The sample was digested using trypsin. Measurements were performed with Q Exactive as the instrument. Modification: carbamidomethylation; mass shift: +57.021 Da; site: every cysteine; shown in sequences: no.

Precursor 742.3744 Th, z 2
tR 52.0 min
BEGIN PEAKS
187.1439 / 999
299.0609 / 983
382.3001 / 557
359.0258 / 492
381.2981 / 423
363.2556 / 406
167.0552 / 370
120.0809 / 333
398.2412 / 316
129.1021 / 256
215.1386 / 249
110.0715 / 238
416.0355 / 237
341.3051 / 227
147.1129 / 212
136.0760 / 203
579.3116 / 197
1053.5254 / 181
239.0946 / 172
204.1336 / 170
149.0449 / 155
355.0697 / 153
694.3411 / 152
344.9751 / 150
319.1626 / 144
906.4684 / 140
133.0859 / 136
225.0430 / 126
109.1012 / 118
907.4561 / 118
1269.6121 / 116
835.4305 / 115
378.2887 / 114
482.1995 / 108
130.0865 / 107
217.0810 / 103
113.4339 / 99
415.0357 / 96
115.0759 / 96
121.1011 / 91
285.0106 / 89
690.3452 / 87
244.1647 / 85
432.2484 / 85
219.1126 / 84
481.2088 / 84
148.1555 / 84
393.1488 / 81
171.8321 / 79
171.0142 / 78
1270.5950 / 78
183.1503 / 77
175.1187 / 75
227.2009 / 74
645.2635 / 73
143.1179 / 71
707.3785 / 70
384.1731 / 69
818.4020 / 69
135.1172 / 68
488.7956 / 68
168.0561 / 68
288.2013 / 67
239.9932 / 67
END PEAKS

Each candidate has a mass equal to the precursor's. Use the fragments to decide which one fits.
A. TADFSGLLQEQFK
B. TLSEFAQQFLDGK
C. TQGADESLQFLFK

B
Tally of matched b and y ions: 1 for A, 11 for B and 2 for C.

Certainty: near certain
Fragment matches:
mz,ion
120.0809,Imm-F
129.1021,y1-H2O
130.0865,y1-NH3
147.1129,y1
187.1439,a2
204.1336,y2
215.1386,b2
319.1626,y3
432.2484,y4
579.3116,y5
690.3452,y6-NH3
707.3785,y6
818.4020,y7-NH3
835.4305,y7
906.4684,y8
1053.5254,y9
1269.6121,y11